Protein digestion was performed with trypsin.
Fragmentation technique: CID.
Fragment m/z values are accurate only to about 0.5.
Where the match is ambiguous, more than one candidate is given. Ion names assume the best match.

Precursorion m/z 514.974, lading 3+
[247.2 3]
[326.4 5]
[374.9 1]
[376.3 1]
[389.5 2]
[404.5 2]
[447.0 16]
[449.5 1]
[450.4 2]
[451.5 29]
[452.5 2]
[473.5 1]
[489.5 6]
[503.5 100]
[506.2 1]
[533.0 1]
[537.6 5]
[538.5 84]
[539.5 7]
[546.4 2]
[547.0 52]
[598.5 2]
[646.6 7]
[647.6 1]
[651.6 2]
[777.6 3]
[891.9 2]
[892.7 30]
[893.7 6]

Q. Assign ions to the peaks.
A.
- 451.5: y1 +K(tmtpro)
- 538.5: y2 +S
- 651.6: y3 +I
- 326.4: y3++
- 404.5: b1 +(tmtpro)-V
- 646.6: b3 +LE
- 777.6: b4 +M
- 389.5: b4++
- 892.7: b5 +D
- 447.0: b5++
- 503.5: b6++ +I
- 547.0: b7++ +S
- 489.5: a2
- 452.5: y1 13C
- 539.5: y2 13C
- 647.6: b3 13C
- 893.7: b5 13C

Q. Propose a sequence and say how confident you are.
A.
  (tmtpro)-VLEMDISK(tmtpro) (secure, 99%)

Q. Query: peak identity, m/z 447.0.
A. The peak at m/z 447.0 belongs to b5++, i.e. the first 5 residues (VLEMD), charge 2+.

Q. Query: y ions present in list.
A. y1, y2 and y3.

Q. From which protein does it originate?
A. Serine protease FAM111B (FAM111B, Q6SJ93), residues 263 to 270.

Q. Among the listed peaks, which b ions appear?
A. b1, b3, b4, b5, b6 and b7.